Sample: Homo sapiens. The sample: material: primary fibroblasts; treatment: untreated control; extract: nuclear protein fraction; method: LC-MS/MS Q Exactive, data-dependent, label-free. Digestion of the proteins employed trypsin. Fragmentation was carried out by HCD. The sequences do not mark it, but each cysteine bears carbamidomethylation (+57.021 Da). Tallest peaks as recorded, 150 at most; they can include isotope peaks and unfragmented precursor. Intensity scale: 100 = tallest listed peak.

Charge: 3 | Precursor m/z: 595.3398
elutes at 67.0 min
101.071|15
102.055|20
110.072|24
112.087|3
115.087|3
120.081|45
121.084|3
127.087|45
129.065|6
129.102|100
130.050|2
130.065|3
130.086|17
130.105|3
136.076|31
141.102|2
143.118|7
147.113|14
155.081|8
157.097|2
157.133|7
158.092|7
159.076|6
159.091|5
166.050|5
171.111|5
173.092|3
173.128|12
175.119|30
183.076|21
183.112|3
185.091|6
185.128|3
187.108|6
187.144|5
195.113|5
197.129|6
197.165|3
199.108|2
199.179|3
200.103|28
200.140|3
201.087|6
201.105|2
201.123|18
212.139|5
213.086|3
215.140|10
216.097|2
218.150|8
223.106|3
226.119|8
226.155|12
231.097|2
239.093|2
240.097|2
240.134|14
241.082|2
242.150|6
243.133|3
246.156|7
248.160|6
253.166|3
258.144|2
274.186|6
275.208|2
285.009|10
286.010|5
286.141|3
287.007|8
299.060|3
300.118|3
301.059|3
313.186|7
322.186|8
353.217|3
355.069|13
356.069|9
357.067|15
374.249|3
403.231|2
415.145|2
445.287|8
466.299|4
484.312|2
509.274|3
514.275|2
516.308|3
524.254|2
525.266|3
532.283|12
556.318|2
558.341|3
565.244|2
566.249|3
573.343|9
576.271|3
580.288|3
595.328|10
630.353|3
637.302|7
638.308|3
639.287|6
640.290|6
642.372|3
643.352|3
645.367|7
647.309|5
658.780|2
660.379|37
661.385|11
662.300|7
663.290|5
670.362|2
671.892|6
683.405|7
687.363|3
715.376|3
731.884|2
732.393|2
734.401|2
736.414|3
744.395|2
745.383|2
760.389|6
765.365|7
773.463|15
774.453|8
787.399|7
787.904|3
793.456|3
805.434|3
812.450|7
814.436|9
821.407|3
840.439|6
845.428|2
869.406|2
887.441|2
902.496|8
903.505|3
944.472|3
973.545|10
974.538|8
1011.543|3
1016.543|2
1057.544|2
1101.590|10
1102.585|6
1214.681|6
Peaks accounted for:
m/z 147.113: y1
m/z 374.249: y3
m/z 445.287: y4
m/z 573.343: y5
m/z 660.379: y6
m/z 773.463: y7
m/z 902.496: y8
m/z 973.545: y9
m/z 1101.590: y10
m/z 1214.681: y11
m/z 671.892: y12^2
m/z 736.414: y13^2
m/z 200.103: b2
m/z 313.186: b3
m/z 683.405: b6
m/z 1011.543: b9
m/z 670.362: b12^2
m/z 129.102: y1-18
m/z 130.086: y1-17
m/z 556.318: y5-17
m/z 642.372: y6-18
m/z 643.352: y6-17
m/z 183.076: b2-17
m/z 793.456: b7-18
m/z 732.393: b14-18^2
m/z 484.312: internal LEKL
m/z 101.071: immonium Q
m/z 102.055: immonium E
m/z 112.087: immonium R-17
m/z 201.105: b2 iso1
m/z 661.385: y6 iso1
m/z 903.505: y8 iso1
m/z 1102.585: y10 iso1
Leading candidate: AQLEKLQAEISQAARK
Estimated probability: 0.98
Mods: none
Precursor error: +1.3 ppm
Share of listed intensity explained: 35%
Backbone bonds with an ion: 13 of 15
Organism: Homo sapiens